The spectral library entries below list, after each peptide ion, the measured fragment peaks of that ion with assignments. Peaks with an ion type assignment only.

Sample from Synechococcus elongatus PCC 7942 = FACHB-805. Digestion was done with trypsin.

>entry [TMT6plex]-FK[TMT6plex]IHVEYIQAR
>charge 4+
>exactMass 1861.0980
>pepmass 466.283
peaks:
110.072=100 "Imm-H"
136.076=27 "Imm-Y"
158.093=12 "y1-NH3+"
175.119=33 "y1+"
230.170=55 "intact tag"
246.156=10 "y2+"
328.884=15 "b4+++"
357.188=9 "y3-NH3+"
367.752=59 "b2++"
374.214=30 "y3+"
424.294=93 "b3++"
487.299=32 "y4+"
492.824=95 "b4++"
542.358=7 "b5++"
606.878=11 "b6++"
650.362=41 "y5+"
761.395=11 "y6-H2O+"
779.404=38 "y6+"
878.473=8 "y7+"
END
P(correct): 99%

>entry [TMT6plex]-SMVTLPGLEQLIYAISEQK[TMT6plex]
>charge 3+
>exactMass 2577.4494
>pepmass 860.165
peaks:
136.076=37 "Imm-Y"
155.082=15 "internal-PG"
230.170=56 "intact tag"
240.098=8 "internal-EQ-H2O"
243.134=8 "internal-LE"
258.109=8 "internal-EQ"
268.166=15 "internal-LPG"
376.276=41 "y1+"
397.209=29 "internal-PGLE"
504.335=28 "y2+"
525.268=33 "internal-PGLEQ"
547.311=12 "b3+"
633.377=16 "y3+"
648.359=37 "b4+"
720.409=40 "y4+"
733.449=9 "a5+"
743.432=16 "b5-H2O+"
761.442=100 "b5+"
833.494=19 "y5+"
904.531=15 "y6+"
915.518=28 "b7+"
1028.603=14 "b8+"
1067.597=24 "y7+"
1157.645=15 "b9+"
END
P(correct): 90%